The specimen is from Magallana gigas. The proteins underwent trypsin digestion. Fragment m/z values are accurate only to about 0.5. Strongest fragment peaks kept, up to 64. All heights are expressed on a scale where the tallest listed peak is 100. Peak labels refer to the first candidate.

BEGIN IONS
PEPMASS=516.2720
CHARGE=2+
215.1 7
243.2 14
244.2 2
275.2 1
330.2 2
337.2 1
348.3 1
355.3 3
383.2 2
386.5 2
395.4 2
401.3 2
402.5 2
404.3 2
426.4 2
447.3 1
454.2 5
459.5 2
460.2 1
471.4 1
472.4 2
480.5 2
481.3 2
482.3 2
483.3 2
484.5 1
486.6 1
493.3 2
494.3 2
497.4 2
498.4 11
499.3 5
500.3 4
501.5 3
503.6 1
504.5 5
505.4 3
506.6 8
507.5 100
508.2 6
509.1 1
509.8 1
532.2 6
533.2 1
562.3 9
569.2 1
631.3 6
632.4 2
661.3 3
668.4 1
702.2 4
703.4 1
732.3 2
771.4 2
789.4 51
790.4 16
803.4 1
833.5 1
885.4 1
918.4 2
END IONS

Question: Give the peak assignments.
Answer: parent-H2O++ 507.5 | y8+ 789.4 | y8+ M+1 790.4 | b2+ 243.2 | a2+ 215.1 | y5+ 532.2 | y6+ 631.3 | y7+ 702.2 | y9+ 918.4 | y6+ M+1 632.4 | b5-H2O+ 482.3 | y8-H2O+ 771.4 | y5+ M+1 533.2 | y7+ M+1 703.4

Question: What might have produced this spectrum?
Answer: IESAVQEGAK (prob. 99%)

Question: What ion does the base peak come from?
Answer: Identity of m/z 507.5: parent-H2O++ - the whole peptide after loss of water.

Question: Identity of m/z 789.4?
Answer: Ion y8+ is the peak at m/z 789.4: the last 8 residues (SAVQEGAK), charge 1+.